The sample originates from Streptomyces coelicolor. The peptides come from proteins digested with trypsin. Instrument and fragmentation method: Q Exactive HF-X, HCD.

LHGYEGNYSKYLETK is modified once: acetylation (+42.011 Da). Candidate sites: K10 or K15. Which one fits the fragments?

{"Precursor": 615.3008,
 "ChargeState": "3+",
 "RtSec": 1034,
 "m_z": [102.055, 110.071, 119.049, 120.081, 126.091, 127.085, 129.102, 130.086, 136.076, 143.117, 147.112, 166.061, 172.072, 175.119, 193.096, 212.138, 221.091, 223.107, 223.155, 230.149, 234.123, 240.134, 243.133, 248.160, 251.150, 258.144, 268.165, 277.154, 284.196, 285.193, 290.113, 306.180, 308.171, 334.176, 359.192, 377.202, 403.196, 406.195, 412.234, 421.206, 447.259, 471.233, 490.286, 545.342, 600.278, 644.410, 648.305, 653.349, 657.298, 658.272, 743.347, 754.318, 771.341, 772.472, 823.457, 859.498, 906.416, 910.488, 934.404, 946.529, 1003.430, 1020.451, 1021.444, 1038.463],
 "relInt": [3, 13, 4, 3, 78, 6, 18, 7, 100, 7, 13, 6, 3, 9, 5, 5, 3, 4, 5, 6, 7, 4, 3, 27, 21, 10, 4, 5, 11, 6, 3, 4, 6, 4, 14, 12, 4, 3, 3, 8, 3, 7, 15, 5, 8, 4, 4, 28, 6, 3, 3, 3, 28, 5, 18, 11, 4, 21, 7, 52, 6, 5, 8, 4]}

Compatible with y2 at 248.160, y4 at 490.286 and y5 at 653.349: K10. Not compatible: K15. The modified residue is K10: LHGYEGNYSK(+42.01)YLETK.

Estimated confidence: 99%
Interpreted peaks:
102.055  imm. E
110.071  imm. H
126.091  imm. K(ac)-NH3
129.102  y1-H2O
130.086  y1-NH3
136.076  imm. Y
143.117  imm. K(ac)
147.112  y1
172.072  internal-GN
193.096  internal-GY-CO
221.091  internal-GY
223.155  a2
230.149  y2-H2O
240.134  internal-SK(+42.01)-H2O
243.133  internal-LE
248.160  y2
251.150  b2
258.144  internal-SK(+42.01)
277.154  internal-YL
306.180  internal-K(+42.01)Y-CO
308.171  b3
334.176  internal-K(+42.01)Y
359.192  y3-H2O
377.202  y3
403.196  internal-YSK(+42.01)-H2O
406.195  internal-YLE
412.234  y6++
421.206  internal-YSK(+42.01)
447.259  internal-K(+42.01)YL
471.233  b4
490.286  y4
600.278  b5
653.349  y5
657.298  b6
743.347  a7
754.318  b7-NH3
771.341  b7
823.457  y6
910.488  y7
934.404  b8
1003.430  b9-H2O
1021.444  b9